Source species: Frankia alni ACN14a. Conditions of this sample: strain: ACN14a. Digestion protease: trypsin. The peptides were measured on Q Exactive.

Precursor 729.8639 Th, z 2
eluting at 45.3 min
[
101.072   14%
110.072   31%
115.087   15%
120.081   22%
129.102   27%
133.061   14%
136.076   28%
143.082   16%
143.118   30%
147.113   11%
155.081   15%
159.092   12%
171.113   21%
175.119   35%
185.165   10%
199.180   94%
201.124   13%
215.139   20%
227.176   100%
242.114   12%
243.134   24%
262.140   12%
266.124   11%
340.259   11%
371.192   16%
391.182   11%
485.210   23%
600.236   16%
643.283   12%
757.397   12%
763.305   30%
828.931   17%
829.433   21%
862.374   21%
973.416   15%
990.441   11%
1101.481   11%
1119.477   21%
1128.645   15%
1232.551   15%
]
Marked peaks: 101.072 -> immonium Q; 110.072 -> immonium H; 133.061 -> y1; 136.076 -> immonium Y; 199.180 -> a2; 215.139 -> int. IE-28; 227.176 -> b2; 243.134 -> int. IE; 266.124 -> int. HQ; 340.259 -> b3; 371.192 -> int. IEQ; 485.210 -> y4; 600.236 -> y5; 763.305 -> y6; 862.374 -> y7; 973.416 -> y8-17; 990.441 -> y8; 1101.481 -> y9-18; 1119.477 -> y9; 1232.551 -> y10
Candidate: LLIEQVYDHQSN (99%)
Modifications: none
Chemical formula: C64H99N17O22
Monoisotopic mass: 1457.7151 Da
Error: -1.2 ppm
Termini: one end was not made by the enzyme
Residues the ladder does not order: H9-S11